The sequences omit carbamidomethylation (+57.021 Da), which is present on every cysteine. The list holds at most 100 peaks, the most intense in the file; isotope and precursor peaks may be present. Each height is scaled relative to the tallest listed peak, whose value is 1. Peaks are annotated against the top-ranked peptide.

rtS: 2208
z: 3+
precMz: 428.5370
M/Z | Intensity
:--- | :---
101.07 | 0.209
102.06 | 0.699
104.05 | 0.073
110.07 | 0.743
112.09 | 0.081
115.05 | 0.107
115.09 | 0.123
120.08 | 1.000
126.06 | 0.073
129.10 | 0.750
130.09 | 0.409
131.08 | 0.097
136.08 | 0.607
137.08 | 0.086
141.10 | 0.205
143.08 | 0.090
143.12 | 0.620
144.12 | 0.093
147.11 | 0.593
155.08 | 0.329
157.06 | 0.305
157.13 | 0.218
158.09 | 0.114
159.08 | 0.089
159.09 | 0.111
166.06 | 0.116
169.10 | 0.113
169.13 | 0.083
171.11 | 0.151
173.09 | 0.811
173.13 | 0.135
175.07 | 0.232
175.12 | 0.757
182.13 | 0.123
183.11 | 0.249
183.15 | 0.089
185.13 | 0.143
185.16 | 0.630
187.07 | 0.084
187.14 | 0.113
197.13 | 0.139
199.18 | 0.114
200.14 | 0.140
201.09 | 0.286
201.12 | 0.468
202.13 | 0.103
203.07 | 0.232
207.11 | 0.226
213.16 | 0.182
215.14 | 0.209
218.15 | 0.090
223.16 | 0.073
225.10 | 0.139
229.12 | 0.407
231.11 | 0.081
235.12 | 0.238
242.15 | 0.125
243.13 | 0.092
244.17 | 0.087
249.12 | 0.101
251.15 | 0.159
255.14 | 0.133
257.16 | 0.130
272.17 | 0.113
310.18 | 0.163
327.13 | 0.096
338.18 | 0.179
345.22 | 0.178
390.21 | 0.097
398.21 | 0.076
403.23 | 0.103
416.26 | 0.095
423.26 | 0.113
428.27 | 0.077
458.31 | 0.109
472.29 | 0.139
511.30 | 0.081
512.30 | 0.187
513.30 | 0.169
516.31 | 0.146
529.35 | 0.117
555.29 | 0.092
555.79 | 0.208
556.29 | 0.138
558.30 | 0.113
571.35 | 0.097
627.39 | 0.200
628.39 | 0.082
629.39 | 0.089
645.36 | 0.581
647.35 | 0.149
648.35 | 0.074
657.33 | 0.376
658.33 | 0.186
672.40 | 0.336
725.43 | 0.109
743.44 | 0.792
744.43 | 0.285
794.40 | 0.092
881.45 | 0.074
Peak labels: 102.06 [E immonium], 110.07 [H immonium], 120.08 [F immonium], 129.10 [y1-H2O], 130.09 [y1-NH3], 136.08 [Y immonium], 137.08 [Y immonium isotope], 147.11 [y1], 173.09 [a2], 201.09 [b2], 310.18 [y2], 338.18 [int. SHL], 423.26 [y3], 647.35 [y5], 648.35 [y5 isotope], 881.45 [y7]
Peptide call: AESDSFSHLYK, high
Mods: none
Chemical formula: C57H82N14O20
Theoretical neutral mass: 1282.5830 Da
Explained intensity: 31%
Bond coverage: 6 of 10
Protein match: Calreticulin (PANT1444_LOCUS4700, A0A7S0HGS6)
Location: 170-180
Species: Phaeocystis antarctica

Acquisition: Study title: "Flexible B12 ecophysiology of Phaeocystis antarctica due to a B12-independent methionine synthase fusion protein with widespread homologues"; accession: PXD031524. Sample: Phaeocystis antarctica. The proteins underwent trypsin digestion. Spectrometer: Q Exactive.